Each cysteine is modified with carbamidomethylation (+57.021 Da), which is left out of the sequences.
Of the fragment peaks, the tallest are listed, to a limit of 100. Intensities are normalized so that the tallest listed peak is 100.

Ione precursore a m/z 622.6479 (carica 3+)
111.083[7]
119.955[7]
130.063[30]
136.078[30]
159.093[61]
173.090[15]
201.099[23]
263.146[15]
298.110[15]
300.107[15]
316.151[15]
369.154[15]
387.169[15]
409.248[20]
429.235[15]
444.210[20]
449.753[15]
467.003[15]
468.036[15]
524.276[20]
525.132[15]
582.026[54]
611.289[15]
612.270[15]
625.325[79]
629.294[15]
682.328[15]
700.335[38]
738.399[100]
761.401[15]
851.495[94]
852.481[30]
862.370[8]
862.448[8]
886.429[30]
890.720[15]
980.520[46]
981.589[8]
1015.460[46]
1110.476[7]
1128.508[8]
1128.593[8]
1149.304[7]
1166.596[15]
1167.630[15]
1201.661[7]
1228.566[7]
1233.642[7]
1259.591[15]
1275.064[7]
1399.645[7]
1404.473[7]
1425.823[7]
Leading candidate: EAIEWAWELLTDVYK
Confidence in the match: very strong
Also possible: none in contention
Modifications: none
Bond coverage: 7 of 14
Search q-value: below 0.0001
Identified fragments:
Imm-Y 136.08
Imm-W 159.09
a2+ 173.09
int. TDV 316.15
int. EWA 387.17
y3+ 409.25
int. LTDV 429.24
y4+ 524.28
b5-H2O+ 611.29
y5+ 625.33
b5+ 629.29
b6-H2O+ 682.33
b6+ 700.34
y6+ 738.40
y7+ 851.50
b8+ 1015.46

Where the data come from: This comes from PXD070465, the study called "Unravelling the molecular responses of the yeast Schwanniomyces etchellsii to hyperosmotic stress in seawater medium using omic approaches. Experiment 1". Recorded for this sample: organism: Schwanniomyces etchellsii; strain: CECT 11406; material: yeast cells. The peptides come from proteins digested with trypsin. The instrument used was TripleTOF 6600+.